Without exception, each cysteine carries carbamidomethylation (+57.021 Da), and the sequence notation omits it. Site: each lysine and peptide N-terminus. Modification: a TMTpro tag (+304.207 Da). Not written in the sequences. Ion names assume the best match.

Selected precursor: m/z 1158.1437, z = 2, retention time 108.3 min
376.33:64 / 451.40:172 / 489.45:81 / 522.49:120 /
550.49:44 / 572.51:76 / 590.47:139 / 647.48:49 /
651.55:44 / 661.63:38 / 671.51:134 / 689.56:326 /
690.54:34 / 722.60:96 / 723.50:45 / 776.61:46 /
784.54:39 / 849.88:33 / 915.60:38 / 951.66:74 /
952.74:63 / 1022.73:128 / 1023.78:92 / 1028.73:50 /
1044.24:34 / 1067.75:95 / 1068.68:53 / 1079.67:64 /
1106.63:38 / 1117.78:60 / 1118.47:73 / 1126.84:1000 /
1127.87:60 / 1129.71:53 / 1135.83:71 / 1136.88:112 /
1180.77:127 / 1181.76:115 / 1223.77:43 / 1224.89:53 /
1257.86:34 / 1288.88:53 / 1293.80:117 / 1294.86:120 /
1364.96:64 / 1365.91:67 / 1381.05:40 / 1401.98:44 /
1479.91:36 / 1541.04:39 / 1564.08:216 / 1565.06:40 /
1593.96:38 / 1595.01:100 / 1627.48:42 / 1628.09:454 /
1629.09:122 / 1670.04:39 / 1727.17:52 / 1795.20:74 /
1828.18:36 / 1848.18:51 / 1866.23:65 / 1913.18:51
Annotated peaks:
- y1 +K, 451.40
- y2 +V, 550.49
- y3 +T, 651.55
- y4 +A, 722.60
- y6 +ND, 951.66
- y7 +A, 1022.73
- y8 +I, 1135.83
- b4, 647.48
- b5 +E, 776.61
- b7 +CM, 1067.75
- b8 +I, 1180.77
- b9 +I, 1293.80
- b10 +A, 1364.96
- b12 +ND, 1593.96
- y8-H2O, 1117.78
- b15-NH3, 1848.18
- a1, 376.33
- y4 M+1, 723.50
- y7 M+1, 1023.78
- b7 M+1, 1068.68
- b8 M+1, 1181.76
- b10 M+1, 1365.91
Possible identities:
  VSGVECMIIANDATVK (confidence 99%)
Molecular formula: C87[13C]14H173N21[15N]4O31S2
Monoisotopic mass: 2314.2522 Da

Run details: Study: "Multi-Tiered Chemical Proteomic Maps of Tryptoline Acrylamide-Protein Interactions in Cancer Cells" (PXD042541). Organism: Homo sapiens. Experimental condition: strain: Ramos; material: cells. Protease used: trypsin. MS/MS fragmentation: CID. Low-resolution MS/MS; allow 0.5 m/z on fragment masses.